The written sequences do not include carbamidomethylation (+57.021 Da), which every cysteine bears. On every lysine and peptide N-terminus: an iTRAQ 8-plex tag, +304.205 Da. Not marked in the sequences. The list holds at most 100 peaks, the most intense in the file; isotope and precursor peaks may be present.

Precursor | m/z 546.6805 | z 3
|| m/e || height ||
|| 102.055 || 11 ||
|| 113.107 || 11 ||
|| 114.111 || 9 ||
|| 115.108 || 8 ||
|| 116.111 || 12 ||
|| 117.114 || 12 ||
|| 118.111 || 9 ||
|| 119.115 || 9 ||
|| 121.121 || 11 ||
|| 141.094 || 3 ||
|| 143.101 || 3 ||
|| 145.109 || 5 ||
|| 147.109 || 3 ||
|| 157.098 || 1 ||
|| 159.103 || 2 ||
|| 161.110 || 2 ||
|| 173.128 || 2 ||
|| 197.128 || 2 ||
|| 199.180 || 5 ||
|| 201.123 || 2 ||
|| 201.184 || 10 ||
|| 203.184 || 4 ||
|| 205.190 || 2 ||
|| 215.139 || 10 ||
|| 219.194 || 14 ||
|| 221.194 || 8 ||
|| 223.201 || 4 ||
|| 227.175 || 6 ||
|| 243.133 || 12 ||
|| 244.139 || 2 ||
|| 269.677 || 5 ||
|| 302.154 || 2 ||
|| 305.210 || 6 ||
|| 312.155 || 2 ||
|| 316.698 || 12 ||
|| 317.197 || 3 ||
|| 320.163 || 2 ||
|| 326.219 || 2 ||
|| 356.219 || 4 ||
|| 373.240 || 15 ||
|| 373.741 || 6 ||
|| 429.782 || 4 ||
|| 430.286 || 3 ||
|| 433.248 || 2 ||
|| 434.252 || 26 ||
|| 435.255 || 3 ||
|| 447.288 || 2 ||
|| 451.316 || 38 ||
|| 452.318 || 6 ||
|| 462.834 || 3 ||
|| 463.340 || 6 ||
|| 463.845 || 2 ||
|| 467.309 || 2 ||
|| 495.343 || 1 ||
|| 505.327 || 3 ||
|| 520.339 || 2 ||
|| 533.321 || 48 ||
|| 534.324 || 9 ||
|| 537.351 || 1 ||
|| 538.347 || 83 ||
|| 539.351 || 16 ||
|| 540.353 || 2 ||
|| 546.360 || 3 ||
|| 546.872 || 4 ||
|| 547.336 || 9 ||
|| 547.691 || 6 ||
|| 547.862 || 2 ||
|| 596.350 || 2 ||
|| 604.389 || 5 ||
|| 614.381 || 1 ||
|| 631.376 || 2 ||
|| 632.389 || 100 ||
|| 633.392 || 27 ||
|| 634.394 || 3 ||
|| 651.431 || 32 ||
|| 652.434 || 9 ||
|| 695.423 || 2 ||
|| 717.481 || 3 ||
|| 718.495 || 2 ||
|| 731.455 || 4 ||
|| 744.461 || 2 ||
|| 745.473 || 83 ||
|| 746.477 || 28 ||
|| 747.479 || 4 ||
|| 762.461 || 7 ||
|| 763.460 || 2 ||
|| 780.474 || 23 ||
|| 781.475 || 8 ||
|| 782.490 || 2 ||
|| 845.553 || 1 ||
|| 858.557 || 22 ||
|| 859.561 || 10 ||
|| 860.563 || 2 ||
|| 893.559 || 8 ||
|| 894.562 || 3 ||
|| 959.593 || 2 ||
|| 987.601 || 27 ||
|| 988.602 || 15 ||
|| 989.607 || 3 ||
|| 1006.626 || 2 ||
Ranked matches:
1. EVVLLELSK	very high, 99%
Elemental formula: C61[13C]14H132N16[15N]2O21 | Error: -1.7 ppm | Share of listed intensity explained: 82% | Cleavages seen: 8 of 8 | Protein match: Cell differentiation protein rcd1 (PHATRDRAFT_54813, B7G588) | Organism: Phaeodactylum tricornutum | Precursor neutral mass: 1637.020 Da | Stretches of unproven order: none
Marked peaks: 102.06 imm E, 113.11 tag reporter, 114.11 tag reporter, 115.11 tag reporter, 116.11 tag reporter, 117.11 tag reporter, 118.11 tag reporter, 119.12 tag reporter, 121.12 tag reporter, 173.13 internal LS-28, 199.18 internal LL-28, 201.12 internal LS, 215.14 internal LE-28, 227.18 internal LL, 243.13 internal LE, 244.14 internal LE 13C, 269.68 y(2)^2+, 305.21 whole tag, 326.22 y(3)^2+, 356.22 internal LLE, 434.25 b(1), 435.26 b(1) 13C, 451.32 y(1), 452.32 y(1) 13C, 505.33 a(2), 520.34 y(2)-18, 533.32 b(2), 534.32 b(2) 13C, 538.35 y(2), 539.35 y(2) 13C, 540.35 y(2) 13C2, 604.39 a(3), 614.38 b(3)-18, 632.39 b(3), 633.39 b(3) 13C, 634.39 b(3) 13C2, 651.43 y(3), 652.43 y(3) 13C, 717.48 a(4), 745.47 b(4), 746.48 b(4) 13C, 747.48 b(4) 13C2, 762.46 y(4)-18, 763.46 y(4)-18 13C, 780.47 y(4), 781.48 y(4) 13C, 858.56 b(5), 859.56 b(5) 13C, 860.56 b(5) 13C2, 893.56 y(5), 894.56 y(5) 13C, 987.60 b(6), 988.60 b(6) 13C, 989.61 b(6) 13C2

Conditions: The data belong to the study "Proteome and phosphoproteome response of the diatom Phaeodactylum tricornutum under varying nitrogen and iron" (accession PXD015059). Taxon: Phaeodactylum tricornutum. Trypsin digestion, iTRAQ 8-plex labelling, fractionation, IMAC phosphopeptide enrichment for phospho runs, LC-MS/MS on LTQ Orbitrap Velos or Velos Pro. Conditions of this sample: material: cells. The digestion used trypsin. MS used: LTQ Orbitrap Velos.